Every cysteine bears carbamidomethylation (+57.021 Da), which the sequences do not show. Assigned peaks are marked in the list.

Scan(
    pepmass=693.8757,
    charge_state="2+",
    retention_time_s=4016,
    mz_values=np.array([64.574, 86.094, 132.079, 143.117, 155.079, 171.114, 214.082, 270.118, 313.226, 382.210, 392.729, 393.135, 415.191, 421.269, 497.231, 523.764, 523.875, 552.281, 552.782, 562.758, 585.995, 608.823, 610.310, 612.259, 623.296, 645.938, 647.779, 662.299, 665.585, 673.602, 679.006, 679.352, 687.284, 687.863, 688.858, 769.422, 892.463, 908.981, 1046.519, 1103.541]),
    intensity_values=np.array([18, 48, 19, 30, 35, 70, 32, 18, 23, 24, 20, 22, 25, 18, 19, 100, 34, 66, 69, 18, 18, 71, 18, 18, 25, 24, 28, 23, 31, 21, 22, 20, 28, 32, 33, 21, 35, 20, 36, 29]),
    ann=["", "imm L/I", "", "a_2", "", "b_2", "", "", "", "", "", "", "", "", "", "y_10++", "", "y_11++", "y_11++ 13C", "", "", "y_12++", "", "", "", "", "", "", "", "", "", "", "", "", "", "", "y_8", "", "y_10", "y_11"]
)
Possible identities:
1) VALGPGGDLMLTSR | fairly high
Modifications: none | Matched intensity: 44% | Backbone bonds with an ion: 4 of 13 | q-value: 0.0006 | Protein: glucose-6-phosphate 1-epimerase (L484_016733, W9QVI3) | Precursor neutral mass: 1385.737 Da | Order not shown by the fragments: V1-A2, P5-G6, G7-R14

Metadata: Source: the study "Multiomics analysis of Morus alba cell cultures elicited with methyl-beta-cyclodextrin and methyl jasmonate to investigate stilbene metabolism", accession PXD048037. The sample was prepared from Morus alba. The sample: material: suspension culture cells; extract: total protein, phenol extraction, tryptic digest. Proteolytic enzyme: trypsin. Tandem mass spectra were obtained on 6550 iFunnel Q-TOF LC/MS by means of CID fragmentation.